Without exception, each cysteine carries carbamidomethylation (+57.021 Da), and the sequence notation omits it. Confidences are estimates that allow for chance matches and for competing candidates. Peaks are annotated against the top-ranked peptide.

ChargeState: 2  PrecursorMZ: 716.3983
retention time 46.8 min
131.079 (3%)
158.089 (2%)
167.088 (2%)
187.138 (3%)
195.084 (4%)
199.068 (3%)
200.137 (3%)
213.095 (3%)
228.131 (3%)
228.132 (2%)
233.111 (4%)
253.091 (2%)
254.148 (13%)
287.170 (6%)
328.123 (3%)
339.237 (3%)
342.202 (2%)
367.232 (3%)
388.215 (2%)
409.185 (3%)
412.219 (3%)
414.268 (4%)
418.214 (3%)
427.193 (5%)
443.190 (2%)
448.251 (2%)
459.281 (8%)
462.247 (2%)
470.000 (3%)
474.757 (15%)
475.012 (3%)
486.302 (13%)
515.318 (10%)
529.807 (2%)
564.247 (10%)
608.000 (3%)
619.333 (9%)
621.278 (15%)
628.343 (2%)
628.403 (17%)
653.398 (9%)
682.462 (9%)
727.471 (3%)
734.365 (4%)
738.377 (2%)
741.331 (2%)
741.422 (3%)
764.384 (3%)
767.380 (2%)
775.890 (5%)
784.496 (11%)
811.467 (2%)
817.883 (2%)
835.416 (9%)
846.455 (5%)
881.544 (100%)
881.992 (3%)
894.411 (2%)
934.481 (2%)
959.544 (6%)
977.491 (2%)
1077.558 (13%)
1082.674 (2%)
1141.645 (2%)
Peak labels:
m/z 682.46: y_6
m/z 1082.67: y_10
m/z 158.09: y_1-NH3
Peptide call: EGYANSKPALIIR
How sure: 60%

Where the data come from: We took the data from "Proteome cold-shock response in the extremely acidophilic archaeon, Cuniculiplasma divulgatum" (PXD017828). Organism: Cuniculiplasma divulgatum. Sample details: strain: S5 (JCM 30642T); material: cells; medium: modified DSMZ medium 88. Proteolytic enzyme: trypsin.